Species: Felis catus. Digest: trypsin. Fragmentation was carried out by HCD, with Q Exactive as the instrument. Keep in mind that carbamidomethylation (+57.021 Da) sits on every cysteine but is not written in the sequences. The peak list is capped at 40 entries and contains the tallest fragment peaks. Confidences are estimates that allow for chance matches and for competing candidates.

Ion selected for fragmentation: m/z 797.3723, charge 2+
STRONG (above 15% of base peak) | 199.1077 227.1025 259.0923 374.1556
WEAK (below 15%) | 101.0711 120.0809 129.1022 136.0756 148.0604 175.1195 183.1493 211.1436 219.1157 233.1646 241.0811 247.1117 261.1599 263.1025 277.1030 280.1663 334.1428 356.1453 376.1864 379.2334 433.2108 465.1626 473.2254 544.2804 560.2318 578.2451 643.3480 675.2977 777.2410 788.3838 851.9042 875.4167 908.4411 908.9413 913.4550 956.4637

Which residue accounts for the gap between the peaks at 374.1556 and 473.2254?
The interval measures 99.0698 and matches valine (V), residue mass 99.0684.

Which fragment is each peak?
148.0604 = y(1) +E | 277.1030 = y(2) +E | 374.1556 = y(3) +P | 473.2254 = y(4) +V | 261.1599 = b(2) +LF | 376.1864 = b(3) +D | 578.2451 = b(5) +SD | 675.2977 = b(6) +P | 788.3838 = b(7) +I | 875.4167 = b(8) +S | 259.0923 = y(2)-H2O | 356.1453 = y(3)-H2O | 560.2318 = b(5)-H2O | 956.4637 = b(9)-H2O | 233.1646 = a(2) | 183.1493 = internal PI-CO | 199.1077 = internal PE-CO | 211.1436 = internal PI | 219.1157 = internal VM(ox)-CO | 227.1025 = internal PE | 247.1117 = internal VM(ox) | 263.1025 = internal FD | 334.1428 = internal SVM(ox) | 433.2108 = internal SVM(ox)V | 465.1626 = internal FDSD | 544.2804 = internal PISVM(ox) | 643.3480 = internal PISVM(ox)V | 120.0809 = F immonium

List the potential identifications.
LFDSDPISVM(ox)VPEE
Probability: 0.99
Not ruled out: none found

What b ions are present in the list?
b2, b3, b5, b6, b7 and b8.

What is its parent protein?
Clusterin (CLU, A0ABI7ZKA1), residues 418 to 431.

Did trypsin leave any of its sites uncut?
No site was missed.

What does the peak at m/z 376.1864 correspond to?
m/z 376.1864 is identified as b(3), representing the first 3 residues (LFD), charge 1+.